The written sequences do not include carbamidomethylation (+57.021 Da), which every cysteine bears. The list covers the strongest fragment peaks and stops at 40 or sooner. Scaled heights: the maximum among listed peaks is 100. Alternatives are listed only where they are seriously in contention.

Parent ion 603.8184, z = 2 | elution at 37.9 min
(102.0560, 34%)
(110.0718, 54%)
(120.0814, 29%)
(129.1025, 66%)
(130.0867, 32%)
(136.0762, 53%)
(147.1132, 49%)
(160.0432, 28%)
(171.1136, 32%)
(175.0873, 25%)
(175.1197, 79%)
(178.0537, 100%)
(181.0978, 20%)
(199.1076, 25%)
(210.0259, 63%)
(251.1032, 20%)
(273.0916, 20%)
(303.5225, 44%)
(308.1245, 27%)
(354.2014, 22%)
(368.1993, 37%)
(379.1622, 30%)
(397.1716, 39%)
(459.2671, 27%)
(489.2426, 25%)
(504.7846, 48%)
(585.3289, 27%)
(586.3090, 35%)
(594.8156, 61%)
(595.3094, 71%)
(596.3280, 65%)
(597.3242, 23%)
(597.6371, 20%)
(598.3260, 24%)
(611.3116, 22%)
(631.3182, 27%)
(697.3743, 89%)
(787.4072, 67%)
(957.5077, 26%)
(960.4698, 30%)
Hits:
#1 [Gln->pyro-Glu]-QSPTLTHNLGR - 99%
PTMs: cyclisation to pyroglutamate on the N-terminus
Formula: C51H83N17O17
Monoisotopic mass: 1205.6153 Da
Matched intensity: 36%
Backbone bonds with an ion: 6 of 10
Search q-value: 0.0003
Neutral mass: 1205.622 Da
Order not shown by the fragments: Q1-S2, P3-T4, N8-G10
Fragment assignments:
y(1): 175.1197
y(4): 459.2671
y(5): 596.3280
y(6): 697.3743
y(9)^2: 504.7846
b(4): 397.1716
b(6): 611.3116
b(4)-H2O: 379.1622
prec-H2O^2: 594.8156
prec-NH3^2: 595.3094
H immonium: 110.0718

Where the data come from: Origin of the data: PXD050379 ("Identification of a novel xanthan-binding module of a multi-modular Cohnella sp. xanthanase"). In terms of species, the sample is from Cohnella sp. Conditions of this sample: strain: 56 VKM B-36720; genome: JAZDQE000000000; material: culture supernatant (secretome); extract: in-gel tryptic digest. Protease used: trypsin. Acquisition details: instrument Q Exactive HF, fragmentation HCD.